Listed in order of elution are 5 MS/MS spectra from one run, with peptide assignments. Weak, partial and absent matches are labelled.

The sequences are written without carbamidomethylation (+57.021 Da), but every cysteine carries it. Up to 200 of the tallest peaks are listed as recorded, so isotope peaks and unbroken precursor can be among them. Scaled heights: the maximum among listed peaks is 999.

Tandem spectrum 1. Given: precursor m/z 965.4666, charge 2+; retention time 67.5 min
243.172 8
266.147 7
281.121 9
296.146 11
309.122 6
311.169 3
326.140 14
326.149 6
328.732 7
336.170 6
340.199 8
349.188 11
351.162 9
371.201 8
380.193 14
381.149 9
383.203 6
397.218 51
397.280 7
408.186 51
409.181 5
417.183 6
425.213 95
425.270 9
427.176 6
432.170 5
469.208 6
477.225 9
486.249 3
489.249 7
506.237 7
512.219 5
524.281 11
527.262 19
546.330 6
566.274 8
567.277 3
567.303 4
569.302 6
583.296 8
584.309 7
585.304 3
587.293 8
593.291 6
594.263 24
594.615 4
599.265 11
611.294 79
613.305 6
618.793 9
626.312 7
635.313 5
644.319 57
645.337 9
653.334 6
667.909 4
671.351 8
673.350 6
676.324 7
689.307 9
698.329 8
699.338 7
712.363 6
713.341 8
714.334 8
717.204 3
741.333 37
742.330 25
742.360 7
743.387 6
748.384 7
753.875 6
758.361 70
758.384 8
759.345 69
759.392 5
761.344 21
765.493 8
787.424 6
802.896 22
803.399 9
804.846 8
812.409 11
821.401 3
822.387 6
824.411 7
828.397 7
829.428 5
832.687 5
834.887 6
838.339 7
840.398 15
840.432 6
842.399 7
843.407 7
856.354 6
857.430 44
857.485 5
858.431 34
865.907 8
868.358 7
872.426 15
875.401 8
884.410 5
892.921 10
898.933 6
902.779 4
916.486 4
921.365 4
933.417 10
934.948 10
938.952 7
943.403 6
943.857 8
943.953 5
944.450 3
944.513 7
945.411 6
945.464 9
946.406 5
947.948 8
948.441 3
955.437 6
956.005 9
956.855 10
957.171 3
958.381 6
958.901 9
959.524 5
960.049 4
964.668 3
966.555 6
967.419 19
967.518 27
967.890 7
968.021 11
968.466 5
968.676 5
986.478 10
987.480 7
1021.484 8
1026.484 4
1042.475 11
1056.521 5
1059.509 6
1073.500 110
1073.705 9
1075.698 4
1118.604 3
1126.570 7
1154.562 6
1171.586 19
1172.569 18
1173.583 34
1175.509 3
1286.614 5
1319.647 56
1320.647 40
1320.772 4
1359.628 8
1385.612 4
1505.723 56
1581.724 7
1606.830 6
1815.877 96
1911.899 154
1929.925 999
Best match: GGPNVWFVSNIDGTHMAK (confidence 0.99)
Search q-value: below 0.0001
Interpreted peaks: b4-NH3 at 309.122, int PNV at 311.169, b4 at 326.149, y3 at 349.188, a5 at 397.218, b5-NH3 at 408.186, b5 at 425.213, int GTHM at 427.176, y4 at 486.249, a6 at 583.296, y5 at 587.293, b6-NH3 at 594.263, b6 at 611.294, y6-H2O at 626.312, y6 at 644.319, b7-NH3 at 741.333, b7-NH3 iso1 at 742.330, int PNVWFV at 743.387, b7 at 758.361, y7 at 759.345, y14++ at 802.896, y14++ iso1 at 803.399, a8 at 829.428, b8-NH3 at 840.398, b8 at 857.430, b8 iso1 at 858.431, y8 at 872.426, y9-H2O at 968.466, y9 at 986.478, y9 iso1 at 987.480, y10 at 1073.500, b11-NH3 at 1154.562, b11 at 1171.586, y11 at 1172.569, b12 at 1286.614, y12 at 1319.647, y12 iso1 at 1320.647, y13 at 1505.723, b15 at 1581.724, y16 at 1815.877, precursor at 1929.925

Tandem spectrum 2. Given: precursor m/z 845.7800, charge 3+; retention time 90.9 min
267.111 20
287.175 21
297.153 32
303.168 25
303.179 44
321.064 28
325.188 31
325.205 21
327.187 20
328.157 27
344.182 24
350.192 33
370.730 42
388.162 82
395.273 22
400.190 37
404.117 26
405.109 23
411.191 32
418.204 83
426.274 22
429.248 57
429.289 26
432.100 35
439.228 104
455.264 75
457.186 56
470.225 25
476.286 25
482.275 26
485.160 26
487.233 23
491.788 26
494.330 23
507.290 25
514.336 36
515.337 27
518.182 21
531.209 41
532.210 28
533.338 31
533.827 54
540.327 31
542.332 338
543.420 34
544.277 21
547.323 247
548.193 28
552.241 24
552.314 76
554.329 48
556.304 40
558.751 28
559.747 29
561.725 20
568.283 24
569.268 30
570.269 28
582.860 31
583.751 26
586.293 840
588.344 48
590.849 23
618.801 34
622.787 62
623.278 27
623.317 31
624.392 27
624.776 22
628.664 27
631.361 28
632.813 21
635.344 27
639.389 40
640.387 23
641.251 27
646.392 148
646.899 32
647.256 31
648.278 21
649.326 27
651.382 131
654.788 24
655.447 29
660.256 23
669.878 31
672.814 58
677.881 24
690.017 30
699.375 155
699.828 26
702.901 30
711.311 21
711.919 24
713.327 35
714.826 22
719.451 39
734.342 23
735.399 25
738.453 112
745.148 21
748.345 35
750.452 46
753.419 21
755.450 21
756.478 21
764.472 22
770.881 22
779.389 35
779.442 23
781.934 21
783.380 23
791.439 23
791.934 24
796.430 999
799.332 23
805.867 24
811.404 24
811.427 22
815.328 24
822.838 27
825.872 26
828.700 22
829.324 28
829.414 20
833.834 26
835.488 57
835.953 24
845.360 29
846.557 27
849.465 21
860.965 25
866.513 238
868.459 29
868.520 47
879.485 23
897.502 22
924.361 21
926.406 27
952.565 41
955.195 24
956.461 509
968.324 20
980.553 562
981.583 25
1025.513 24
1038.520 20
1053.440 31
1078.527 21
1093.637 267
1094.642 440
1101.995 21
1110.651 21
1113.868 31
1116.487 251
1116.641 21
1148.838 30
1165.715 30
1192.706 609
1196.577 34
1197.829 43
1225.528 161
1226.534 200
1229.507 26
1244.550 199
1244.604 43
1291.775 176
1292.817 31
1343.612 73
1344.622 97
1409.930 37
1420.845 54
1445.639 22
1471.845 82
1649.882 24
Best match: FPLALPVQNLVVQCCPLPADQR (confidence 0.99)
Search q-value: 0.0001
Interpreted peaks: y2 at 303.179, int PVQ at 325.188, y6++ at 350.192, int VQC at 388.162, y3-H2O at 400.190, y3 at 418.204, b4 at 429.248, int PVQN at 439.228, int VQNL at 455.264, y8-NH3++ at 470.225, int VVQC at 487.233, a5 at 514.336, b5 at 542.332, int VQCC at 548.193, int PVQNL at 552.314, y9++ at 558.751, y5-H2O at 568.283, y5-NH3 at 569.268, y5 at 586.293, b6 at 639.389, b6 iso1 at 640.387, int PVQNLV at 651.382, y6 at 699.375, y12-NH3++ at 713.327, b7 at 738.453, y7 at 796.430, b8 at 866.513, a9 at 952.565, y8 at 956.461, b9 at 980.553, b10 at 1093.637, y9 at 1116.487, b11 at 1192.706, y10-H2O at 1226.534, y10 at 1244.550, b12 at 1291.775, y11 at 1343.612, y11 iso1 at 1344.622

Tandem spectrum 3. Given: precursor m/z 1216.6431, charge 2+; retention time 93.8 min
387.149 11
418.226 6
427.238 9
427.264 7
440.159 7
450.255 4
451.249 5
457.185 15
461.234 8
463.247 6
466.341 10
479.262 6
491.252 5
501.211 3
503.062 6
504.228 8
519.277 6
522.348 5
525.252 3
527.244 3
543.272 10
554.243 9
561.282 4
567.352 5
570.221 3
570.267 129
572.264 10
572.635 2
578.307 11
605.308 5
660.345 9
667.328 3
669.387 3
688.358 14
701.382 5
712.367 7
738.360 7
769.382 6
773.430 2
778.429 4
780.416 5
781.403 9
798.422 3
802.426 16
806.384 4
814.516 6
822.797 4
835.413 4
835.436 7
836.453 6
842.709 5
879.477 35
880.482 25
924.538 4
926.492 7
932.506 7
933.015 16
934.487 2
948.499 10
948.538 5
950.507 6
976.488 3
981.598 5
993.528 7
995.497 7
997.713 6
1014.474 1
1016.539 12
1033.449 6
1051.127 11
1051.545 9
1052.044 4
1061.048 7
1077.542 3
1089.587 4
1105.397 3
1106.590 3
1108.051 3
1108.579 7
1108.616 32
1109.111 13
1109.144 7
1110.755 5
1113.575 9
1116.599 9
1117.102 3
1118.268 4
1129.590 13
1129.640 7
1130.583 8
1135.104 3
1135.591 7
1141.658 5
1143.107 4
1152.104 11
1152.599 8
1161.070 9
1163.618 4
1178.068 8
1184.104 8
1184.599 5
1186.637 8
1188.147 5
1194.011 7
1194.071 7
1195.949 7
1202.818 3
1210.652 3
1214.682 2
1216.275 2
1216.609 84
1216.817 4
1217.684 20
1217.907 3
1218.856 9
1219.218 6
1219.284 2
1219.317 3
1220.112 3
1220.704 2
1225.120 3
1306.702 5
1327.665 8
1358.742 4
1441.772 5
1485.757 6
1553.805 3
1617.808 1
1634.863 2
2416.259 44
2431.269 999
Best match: GCPAALPLVNIYNTLGTVGATTTK (confidence 0.60); alternatively something unlisted (confidence 0.40)
Interpreted peaks: y4 at 450.255, b5 at 457.185, y6-NH3 at 561.282, b6 at 570.267, y6 at 578.307, y7-NH3 at 660.345, b7 at 667.328, y8 at 778.429, b8 at 780.416, y9 at 835.436, b9 at 879.477, b9 iso1 at 880.482, y10 at 948.538, b10-NH3 at 976.488, b10 at 993.528, b11-NH3 at 1089.587, b11 at 1106.590, y12 at 1163.618, y23++ at 1188.147, y15 at 1553.805, y16-H2O at 1634.863

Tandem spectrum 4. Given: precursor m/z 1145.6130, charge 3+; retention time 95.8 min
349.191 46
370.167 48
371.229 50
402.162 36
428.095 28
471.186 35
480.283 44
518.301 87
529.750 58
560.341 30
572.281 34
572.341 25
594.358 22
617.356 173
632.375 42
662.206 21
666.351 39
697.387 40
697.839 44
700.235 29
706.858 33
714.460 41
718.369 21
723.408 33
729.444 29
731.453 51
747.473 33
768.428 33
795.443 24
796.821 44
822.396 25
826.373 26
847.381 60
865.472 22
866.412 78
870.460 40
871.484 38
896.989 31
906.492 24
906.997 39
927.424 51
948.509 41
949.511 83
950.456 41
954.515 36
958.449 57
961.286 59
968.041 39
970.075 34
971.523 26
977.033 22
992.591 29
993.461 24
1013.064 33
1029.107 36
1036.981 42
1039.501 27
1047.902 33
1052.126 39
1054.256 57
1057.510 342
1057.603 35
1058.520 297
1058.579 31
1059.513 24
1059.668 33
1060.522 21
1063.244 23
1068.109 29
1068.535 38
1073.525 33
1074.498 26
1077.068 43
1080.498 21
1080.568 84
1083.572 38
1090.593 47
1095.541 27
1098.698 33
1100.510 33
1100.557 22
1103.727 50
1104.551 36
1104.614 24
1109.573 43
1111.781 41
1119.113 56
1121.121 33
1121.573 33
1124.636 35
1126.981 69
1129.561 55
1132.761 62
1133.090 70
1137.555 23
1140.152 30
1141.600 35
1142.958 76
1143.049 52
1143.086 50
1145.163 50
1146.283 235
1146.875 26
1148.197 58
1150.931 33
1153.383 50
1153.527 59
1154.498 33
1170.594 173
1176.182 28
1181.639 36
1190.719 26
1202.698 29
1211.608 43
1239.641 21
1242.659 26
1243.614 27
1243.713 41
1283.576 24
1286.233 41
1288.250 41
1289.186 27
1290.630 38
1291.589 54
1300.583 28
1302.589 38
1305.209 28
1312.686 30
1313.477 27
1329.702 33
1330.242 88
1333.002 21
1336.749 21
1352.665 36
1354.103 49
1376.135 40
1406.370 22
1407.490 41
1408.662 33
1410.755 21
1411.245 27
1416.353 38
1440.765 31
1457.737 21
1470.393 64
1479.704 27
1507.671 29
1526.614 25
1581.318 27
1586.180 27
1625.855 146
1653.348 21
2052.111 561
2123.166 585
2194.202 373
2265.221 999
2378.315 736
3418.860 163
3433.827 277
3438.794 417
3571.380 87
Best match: VAAYLVLMKDPQPAELAQLAAALPIEEDQQAK (confidence 0.90)
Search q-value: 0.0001
Interpreted peaks: b5 at 518.301, b6 at 617.356, y7 at 847.381, b16++ at 870.460, b17-H2O++ at 896.989, y9-H2O at 1039.501, y9 at 1057.510, y9 iso1 at 1058.520, b10 at 1104.614, y10 at 1170.594, b25-NH3++ at 1286.233, y12 at 1312.686, b12 at 1329.702, b19 at 2052.111, b20 at 2123.166, b21 at 2194.202, b22 at 2265.221, b23 at 2378.315

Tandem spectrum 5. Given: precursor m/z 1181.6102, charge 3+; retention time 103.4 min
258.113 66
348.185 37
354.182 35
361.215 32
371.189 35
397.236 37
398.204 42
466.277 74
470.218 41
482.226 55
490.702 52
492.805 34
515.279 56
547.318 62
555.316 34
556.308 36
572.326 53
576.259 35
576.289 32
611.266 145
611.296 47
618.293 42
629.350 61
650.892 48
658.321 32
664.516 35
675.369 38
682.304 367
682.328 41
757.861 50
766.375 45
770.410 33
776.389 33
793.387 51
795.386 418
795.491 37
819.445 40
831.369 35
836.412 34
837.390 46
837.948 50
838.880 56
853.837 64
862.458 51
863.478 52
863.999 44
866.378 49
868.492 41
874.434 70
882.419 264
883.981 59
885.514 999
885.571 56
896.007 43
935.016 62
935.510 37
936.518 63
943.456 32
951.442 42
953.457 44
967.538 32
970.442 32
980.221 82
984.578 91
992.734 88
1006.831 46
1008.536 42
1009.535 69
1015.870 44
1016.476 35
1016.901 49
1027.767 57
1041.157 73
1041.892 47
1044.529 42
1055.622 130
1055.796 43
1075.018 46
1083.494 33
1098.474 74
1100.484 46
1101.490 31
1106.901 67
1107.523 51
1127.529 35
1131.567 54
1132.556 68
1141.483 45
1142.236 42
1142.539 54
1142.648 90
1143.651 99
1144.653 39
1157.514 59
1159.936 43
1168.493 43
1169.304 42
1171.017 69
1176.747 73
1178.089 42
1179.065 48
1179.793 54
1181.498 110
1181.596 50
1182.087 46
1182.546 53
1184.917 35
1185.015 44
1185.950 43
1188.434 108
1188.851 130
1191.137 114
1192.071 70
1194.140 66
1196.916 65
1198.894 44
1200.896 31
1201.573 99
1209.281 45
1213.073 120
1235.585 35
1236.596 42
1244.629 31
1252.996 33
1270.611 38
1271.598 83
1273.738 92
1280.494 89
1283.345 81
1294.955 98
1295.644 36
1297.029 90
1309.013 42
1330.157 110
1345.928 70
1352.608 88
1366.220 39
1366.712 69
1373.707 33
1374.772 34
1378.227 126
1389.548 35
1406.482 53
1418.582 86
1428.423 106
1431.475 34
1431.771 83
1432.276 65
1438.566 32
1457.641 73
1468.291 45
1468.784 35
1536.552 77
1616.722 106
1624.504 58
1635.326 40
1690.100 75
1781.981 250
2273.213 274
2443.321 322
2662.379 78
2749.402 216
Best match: [Gln->pyro-Glu]-QELQEALSSMGLGSLFSGPDLSGISAVPLQVSSVR (confidence 0.90)
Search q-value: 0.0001
Interpreted peaks: y3 at 361.215, int ELQ at 371.189, b4 at 482.226, y5 at 547.318, b5 at 611.266, y6 at 675.369, b6 at 682.304, b7 at 795.386, y8-NH3 at 868.492, b8 at 882.419, y8 at 885.514, y19++ at 935.016, y19++ iso1 at 935.510, b9-H2O at 951.442, y9 at 984.578, y20++ at 1008.536, y10 at 1055.622, b10 at 1100.484, b10 iso1 at 1101.490, y11 at 1142.648, y11 iso1 at 1143.651, y11 iso2 at 1144.653, b11 at 1157.514, b12 at 1270.611, y28-NH3++ at 1366.220, y28-NH3++ iso1 at 1366.712, y18 at 1781.981, y23 at 2273.213, y25 at 2443.321

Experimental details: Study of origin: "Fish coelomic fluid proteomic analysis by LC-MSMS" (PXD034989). The proteins had been digested by trypsin. Run on timsTOF Pro.